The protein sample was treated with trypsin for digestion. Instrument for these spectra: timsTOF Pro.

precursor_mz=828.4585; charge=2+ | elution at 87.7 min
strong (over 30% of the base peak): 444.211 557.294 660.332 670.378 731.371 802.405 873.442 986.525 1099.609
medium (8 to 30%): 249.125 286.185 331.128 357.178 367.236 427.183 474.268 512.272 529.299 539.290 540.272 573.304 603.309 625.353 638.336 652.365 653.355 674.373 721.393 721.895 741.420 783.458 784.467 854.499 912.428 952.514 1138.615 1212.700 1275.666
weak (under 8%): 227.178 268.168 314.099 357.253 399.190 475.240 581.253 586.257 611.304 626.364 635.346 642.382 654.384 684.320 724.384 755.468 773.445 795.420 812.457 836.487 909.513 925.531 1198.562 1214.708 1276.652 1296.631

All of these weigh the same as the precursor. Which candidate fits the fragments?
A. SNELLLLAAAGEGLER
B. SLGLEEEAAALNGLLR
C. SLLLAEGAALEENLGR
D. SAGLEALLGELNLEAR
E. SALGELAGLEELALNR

A = SNELLLLAAAGEGLER. Matched b and y ions: 16 for A, 0 for B, 0 for C, 1 for D and 1 for E.

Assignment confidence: secure, 99%
Matched peaks: 227.178 -> int. LL, 314.099 -> b3-NH3, 331.128 -> b3, 357.178 -> int. NEL, 427.183 -> b4-NH3, 444.211 -> b4, 474.268 -> y4, 529.299 -> a5, 539.290 -> b5-H2O, 540.272 -> b5-NH3, 557.294 -> b5, 603.309 -> y5, 642.382 -> a6, 652.365 -> b6-H2O, 653.355 -> b6-NH3, 654.384 -> y13-H2O++, 660.332 -> y6, 670.378 -> b6, 731.371 -> y7, 755.468 -> a7, 783.458 -> b7, 802.405 -> y8, 836.487 -> b8-H2O, 854.499 -> b8, 873.442 -> y9, 925.531 -> b9, 986.525 -> y10, 1099.609 -> y11, 1212.700 -> y12